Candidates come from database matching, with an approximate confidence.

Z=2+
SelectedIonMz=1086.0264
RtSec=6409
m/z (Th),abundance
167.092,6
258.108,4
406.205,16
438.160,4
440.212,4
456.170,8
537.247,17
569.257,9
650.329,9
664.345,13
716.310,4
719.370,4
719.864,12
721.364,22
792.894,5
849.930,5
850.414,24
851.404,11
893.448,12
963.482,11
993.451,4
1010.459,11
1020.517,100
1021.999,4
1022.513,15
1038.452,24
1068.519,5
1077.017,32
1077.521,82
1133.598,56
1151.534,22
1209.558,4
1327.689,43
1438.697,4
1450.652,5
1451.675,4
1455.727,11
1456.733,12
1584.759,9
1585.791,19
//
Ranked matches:
- EGAESLEQH[Carbamidomethyl]LGLEALMSSGR: 0.90
Modifications: carbamidomethylation on H9
Molecular formula: C89H147N27O34S
Calculated monoisotopic mass: 2170.0324 Da
Explained intensity: 83%
Backbone bonds with an ion: 12 of 19
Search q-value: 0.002
Organism: Homo sapiens
Neutral mass: 2170.038 Da
Residues whose order the peaks leave open: E1-A3, E4-L6, S17-R20
Annotation: 258.108 b3; 406.205 y4; 456.170 b5-H2O; 537.247 y5; 569.257 b6-H2O; 650.329 y6; 664.345 y12++; 716.310 b7; 719.370 y13-H2O++; 719.864 y13-NH3++; 721.364 y7; 792.894 y14++; 850.414 y8; 963.482 y9; 1010.459 a9; 1020.517 y10; 1038.452 b9; 1077.017 precursor-H2O++; 1077.521 precursor-NH3++; 1133.598 y11; 1151.534 b10; 1327.689 y12; 1438.697 y13-NH3; 1455.727 y13; 1456.733 y13 13C

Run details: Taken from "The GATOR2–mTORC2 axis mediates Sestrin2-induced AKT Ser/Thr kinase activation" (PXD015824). The origin of the sample is Homo sapiens. Experimental condition: strain: HepG2; material: cell lysate; extract: anti-Flag pull-down; time: 24 h after adenovirus. Cleaved with trypsin. Mass spectrometer: Orbitrap Fusion. Fragmentation method: HCD.